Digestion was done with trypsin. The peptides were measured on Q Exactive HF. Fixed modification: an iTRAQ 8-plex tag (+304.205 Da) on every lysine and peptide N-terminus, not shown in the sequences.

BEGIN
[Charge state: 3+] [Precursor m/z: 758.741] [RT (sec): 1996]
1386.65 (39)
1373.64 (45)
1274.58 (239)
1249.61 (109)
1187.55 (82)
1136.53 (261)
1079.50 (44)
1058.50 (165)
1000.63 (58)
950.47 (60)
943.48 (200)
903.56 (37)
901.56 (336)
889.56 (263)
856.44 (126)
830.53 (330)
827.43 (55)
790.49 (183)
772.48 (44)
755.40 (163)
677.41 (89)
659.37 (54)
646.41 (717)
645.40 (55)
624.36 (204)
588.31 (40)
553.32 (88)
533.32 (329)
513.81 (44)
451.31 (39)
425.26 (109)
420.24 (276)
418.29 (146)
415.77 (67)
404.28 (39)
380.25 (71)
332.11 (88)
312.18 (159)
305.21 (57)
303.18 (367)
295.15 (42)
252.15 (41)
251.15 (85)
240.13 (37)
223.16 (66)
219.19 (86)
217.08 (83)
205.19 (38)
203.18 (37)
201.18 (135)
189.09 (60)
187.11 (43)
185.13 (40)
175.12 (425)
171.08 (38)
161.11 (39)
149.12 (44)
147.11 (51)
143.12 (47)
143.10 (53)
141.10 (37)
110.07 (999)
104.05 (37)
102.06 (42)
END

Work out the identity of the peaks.
175.12 = y1 +R, 312.18 = y2 +H, 425.26 = y3 +I, 553.32 = y4 +Q, 624.36 = y5 +A, 755.40 = y6 +M, 856.44 = y7 +T, 943.48 = y8 +S, 1058.50 = y9 +D, 1187.55 = y10 +E, 1274.58 = y11 +S, 1373.64 = y12 +V, 420.24 = b1 +D, 533.32 = b2 +I, 646.41 = b3 +L, 830.53 = b5 +LA, 901.56 = b6 +A, 1000.63 = b7 +V, 295.15 = y2-NH3, 171.08 = internal-ST-H2O, 185.13 = internal-LA, 187.11 = internal-VS, 189.09 = internal-ST, 217.08 = internal-SE, 223.16 = internal-IH-CO, 251.15 = internal-IH, 332.11 = internal-SED, 102.06 = imm(E), 104.05 = imm(M), 110.07 = imm(H)

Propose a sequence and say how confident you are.
DILLAAVSEDSTMAQIHR
Probability: 99%
Likely also present: LASTLVHLGEYQAAVDGAR, 3+, precursor 759.08. Ions: 303.18 = y3, 588.31 = y6, 677.41 = b4, 790.49 = b5, 889.56 = b6, 950.47 = y9, 1136.53 = y11, 1249.61 = y12